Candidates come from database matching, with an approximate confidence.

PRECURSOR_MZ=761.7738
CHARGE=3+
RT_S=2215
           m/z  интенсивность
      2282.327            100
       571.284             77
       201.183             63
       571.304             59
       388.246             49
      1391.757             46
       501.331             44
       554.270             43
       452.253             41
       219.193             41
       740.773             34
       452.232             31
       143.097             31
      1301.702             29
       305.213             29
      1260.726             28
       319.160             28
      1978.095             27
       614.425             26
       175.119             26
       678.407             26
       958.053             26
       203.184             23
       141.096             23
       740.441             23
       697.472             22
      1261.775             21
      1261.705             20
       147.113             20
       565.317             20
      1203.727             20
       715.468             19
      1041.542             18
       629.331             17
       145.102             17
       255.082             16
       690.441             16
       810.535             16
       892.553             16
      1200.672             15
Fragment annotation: 175.119 y1 +R, 571.304 y5, 1203.727 y8 +TVK(itraq8), 1260.726 y9 +G, 1391.757 y10 +M, 452.253 b1 +(itraq8)-M(ox), 678.407 b3 +LI, 892.553 b5 +TI, 554.270 y5-17, 501.331 b2-64, 715.468 b4-64, 1978.095 b13-17, 740.441 parent-64^3, 305.213 tag ion, 740.773 parent-64^3 iso1
Ranked matches:
* (itraq8)-M(ox)LITIMGTVK(itraq8)PNANR (high, 99%)
Modifications: an iTRAQ 8-plex tag on the N-terminus, oxidation on M1 and an iTRAQ 8-plex tag on K10; Calculated monoisotopic mass: 2282.3064 Da; Error: -3.0 ppm; Bond coverage: 7 of 14; Species: Mus musculus; Measured neutral mass: 2282.300 Da

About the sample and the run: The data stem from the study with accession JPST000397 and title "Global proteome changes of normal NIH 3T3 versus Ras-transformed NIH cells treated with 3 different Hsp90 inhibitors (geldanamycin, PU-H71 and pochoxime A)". Material from Mus musculus was analysed. Conditions of this sample: material: cultured fibroblast cells; time: 24 h treatment; medium: DMEM with 10% fetal bovine serum; mixed in run: normal NIH-3T3 and Ras-transformed NIH-3T3 cells treated with vehicle (DMSO), geldanamycin, PU-H71 or pochoxime A. For digestion, trypsin was used. Run on TripleTOF 5600.